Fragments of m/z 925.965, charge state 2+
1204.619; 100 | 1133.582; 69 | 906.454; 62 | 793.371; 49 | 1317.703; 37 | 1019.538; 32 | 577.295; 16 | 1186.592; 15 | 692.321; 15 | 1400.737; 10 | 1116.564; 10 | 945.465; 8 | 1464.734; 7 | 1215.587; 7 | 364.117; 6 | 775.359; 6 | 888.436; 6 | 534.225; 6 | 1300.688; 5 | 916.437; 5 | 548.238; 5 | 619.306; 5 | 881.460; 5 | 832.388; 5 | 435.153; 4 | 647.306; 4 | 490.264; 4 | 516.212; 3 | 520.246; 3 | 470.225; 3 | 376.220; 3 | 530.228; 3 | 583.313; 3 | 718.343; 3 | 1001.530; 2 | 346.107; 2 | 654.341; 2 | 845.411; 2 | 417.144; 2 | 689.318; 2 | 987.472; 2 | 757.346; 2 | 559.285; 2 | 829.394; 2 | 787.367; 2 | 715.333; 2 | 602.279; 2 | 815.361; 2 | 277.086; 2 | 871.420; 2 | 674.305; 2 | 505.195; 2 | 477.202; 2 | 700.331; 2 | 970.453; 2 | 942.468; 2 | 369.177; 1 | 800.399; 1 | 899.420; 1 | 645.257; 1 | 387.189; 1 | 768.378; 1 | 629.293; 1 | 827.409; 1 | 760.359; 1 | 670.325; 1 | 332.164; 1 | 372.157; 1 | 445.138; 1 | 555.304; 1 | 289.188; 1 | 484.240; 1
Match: VASEM[+15.9949]IANLLTDSNSAAK
P(correct): 0.99
Formula: C76H131N21O30S; Theoretical neutral mass: 1849.9091 Da; Share of listed intensity explained: 85%; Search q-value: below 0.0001; Protein match: Pyrophosphate--fructose 6-phosphate 1-phosphotransferase (BN1205_067980, B9Q857); Taxon: Toxoplasma gondii; Order not shown by the fragments: V1-E4, A16-K18
Fragment annotation:
1204.619	y12
1133.582	y11
906.454	y9
793.371	y8
1317.703	y13
1019.538	y10
577.295	y6
692.321	y7
1400.737	y14-CH4SO
1116.564	y11-NH3
945.465	b9
1464.734	y14
364.117	int. SEM[+15.9949]
775.359	y8-H2O
888.436	y9-H2O
534.225	b5
1300.688	y13-NH3
832.388	b8
435.153	int. ASEM[+15.9949]
647.306	b6
490.264	y5
516.212	b5-H2O
470.225	b5-CH4SO
376.220	y4
583.313	b6-CH4SO
718.343	b7
1001.530	y10-H2O
346.107	int. SEM[+15.9949]-H2O
559.285	y6-H2O
815.361	b8-NH3
277.086	int. EM[+15.9949]
674.305	y7-H2O
477.202	int. SEM[+15.9949]I
700.331	b7-H2O
369.177	b4-H2O
387.189	b4
629.293	b6-H2O
332.164	int. M[+15.9949]IA
289.188	y3

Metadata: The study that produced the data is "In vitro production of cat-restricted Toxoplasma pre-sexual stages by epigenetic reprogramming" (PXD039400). Species listed for the study: Homo sapiens and Toxoplasma gondii RH. The sample: strain: RH AP2XII-1 mAID / AP2XI-2 mAID; material: infected human foreskin fibroblast cells; genotype: AP2XII-1 and AP2XI-2 conditional double knockdown (auxin-inducible degron); treatment: indole-3-acetic acid (AP2 depletion); time: 48 h; medium: DMEM with 10% fetal bovine serum. Digestion enzyme: trypsin. Acquisition was done on Q Exactive HF.